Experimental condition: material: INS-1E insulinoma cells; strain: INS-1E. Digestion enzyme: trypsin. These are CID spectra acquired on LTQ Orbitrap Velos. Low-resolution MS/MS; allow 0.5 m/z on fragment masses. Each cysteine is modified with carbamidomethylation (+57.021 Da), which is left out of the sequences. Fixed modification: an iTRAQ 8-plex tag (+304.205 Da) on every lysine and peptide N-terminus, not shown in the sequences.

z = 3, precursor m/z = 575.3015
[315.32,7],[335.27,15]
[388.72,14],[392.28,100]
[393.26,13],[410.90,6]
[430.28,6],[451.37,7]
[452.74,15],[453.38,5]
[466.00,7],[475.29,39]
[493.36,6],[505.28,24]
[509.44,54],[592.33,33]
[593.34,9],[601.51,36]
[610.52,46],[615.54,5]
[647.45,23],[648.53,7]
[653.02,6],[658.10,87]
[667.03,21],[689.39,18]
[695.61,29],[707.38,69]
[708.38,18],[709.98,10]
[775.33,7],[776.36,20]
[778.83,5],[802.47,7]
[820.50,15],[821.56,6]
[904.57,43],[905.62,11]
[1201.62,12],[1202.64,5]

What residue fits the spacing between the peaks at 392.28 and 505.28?
Between the peaks lies a gap of 113.00, matching leucine or isoleucine (L/I), for which the residue mass is 113.08.

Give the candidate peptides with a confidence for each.
#1 GITAEQLDSLGCR: 99%

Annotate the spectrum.
- y2+, 335.27
- b5++, 388.72
- y3+, 392.28
- y3+ isotope, 393.26
- y7++, 410.90
- b6++, 452.74
- y8-H2O++, 466.00
- y4+, 505.28
- b7++, 509.44
- y5+, 592.33
- y5+ isotope, 593.34
- b9-H2O++, 601.51
- b9++, 610.52
- b4+, 647.45
- b4+ isotope, 648.53
- b10-H2O++, 658.10
- b10++, 667.03
- y6-H2O+, 689.39
- b11++, 695.61
- y6+, 707.38
- y6+ isotope, 708.38
- b12++, 775.33
- b5+, 776.36
- y7-H2O+, 802.47
- y7+, 820.50
- y7+ isotope, 821.56
- b6+, 904.57
- b6+ isotope, 905.62
- b9-H2O+, 1201.62